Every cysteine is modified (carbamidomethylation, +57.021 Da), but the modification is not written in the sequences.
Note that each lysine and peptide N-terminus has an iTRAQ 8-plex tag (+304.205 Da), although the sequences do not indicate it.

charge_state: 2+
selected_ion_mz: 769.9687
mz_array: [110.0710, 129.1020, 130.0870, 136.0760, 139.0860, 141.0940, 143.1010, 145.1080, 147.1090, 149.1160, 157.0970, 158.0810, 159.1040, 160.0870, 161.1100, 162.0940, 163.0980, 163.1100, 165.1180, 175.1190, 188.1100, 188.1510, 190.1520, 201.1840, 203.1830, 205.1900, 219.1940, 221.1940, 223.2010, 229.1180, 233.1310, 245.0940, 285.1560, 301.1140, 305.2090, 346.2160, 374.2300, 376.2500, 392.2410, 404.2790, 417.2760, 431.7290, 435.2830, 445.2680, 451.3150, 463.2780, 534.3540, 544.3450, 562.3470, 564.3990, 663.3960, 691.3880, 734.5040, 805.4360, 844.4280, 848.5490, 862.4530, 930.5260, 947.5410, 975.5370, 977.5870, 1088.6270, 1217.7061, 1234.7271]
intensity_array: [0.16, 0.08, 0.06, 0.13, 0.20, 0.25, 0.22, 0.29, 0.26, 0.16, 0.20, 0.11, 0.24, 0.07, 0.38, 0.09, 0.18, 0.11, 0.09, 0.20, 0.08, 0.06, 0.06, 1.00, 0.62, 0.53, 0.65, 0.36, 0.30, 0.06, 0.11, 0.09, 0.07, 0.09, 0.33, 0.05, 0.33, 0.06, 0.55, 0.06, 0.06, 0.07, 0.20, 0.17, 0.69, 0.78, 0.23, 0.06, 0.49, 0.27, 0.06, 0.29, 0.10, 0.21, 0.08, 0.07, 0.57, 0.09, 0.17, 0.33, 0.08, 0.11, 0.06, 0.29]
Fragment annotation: 451.3150 is y1+ +K; 564.3990 is y2+ +L; 734.5040 is y4+ +GL; 848.5490 is y5+ +N; 977.5870 is y6+ +E; 392.2410 is b1+ +S; 463.2780 is b2+ +A; 562.3470 is b3+ +V; 691.3880 is b4+ +E; 805.4360 is b5+ +N; 862.4530 is b6+ +G; 975.5370 is b7+ +L; 1088.6270 is b8+ +L; 445.2680 is b2-H2O+; 435.2830 is a2+; 534.3540 is a3+; 663.3960 is a4+; 947.5410 is a7+; 285.1560 is int NGL; 301.1140 is int ENG; 305.2090 is intact tag
Proposed peptide: SAVENGLLK (99%)
Mods: only the fixed ones
Formula: C54[13C]14H119N17[15N]2O20
Theoretical neutral mass: 1537.9289 Da
Cleavages seen: 8 of 8
Protein: glutamate synthase (ferredoxin) (PHATRDRAFT_56605, B7FPU3)
Position in protein: 830-838
Species: Phaeodactylum tricornutum
Observed mass: 1537.923 Da

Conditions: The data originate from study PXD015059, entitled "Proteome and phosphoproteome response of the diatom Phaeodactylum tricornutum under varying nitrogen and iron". The sample was prepared from Phaeodactylum tricornutum. The diatom Phaeodactylum tricornutum was grown under varying iron levels over a diel cycle, or under short-term nitrogen changes with different nitrogen sources. The proteome and phosphoproteome were profiled with iTRAQ labelling to find phosphorylation changes tied to nutrient status. Experimental condition: material: cells. Digestion enzyme: trypsin. Which instrument? LTQ Orbitrap Velos.